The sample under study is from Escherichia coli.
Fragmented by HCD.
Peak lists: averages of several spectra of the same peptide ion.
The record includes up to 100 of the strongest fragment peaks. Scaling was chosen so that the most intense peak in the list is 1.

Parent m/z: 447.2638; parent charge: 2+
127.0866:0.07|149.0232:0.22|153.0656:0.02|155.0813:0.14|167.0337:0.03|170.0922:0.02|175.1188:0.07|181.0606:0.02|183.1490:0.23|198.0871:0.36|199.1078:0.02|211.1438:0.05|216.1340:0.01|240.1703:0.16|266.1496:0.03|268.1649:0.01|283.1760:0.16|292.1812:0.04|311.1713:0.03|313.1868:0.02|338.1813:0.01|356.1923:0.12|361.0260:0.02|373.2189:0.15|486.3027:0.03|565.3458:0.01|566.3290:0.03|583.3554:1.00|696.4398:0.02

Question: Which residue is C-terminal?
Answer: R, arginine.

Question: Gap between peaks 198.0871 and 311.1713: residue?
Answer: Gap: 113.0842 | Match: leucine or isoleucine (L/I) | Residue mass: 113.0841

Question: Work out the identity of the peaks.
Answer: y1 at 175.12, y3 at 373.22, y4 at 486.30, y5 at 583.36, y5++ at 292.18, y6 at 696.44, b2 at 198.09, b3 at 311.17, y3-NH3 at 356.19, y5-H2O at 565.35, y5-NH3 at 566.33, a2 at 170.09, a3 at 283.18, int PI-CO at 183.15, int PT at 199.11, int PI at 211.14

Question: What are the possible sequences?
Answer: [Carbamyl]-GPIPLPTR (0.99)

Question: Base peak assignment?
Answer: The m/z 583.3554 peak is y5, meaning the last 5 residues (PLPTR), charge 1+.

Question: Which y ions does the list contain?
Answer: y1, y3, y4, y5 and y6.

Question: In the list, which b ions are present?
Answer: b2 and b3.

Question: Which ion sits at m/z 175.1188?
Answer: mz=175.1188; ion=y1; description=the last residue (R), charge 1+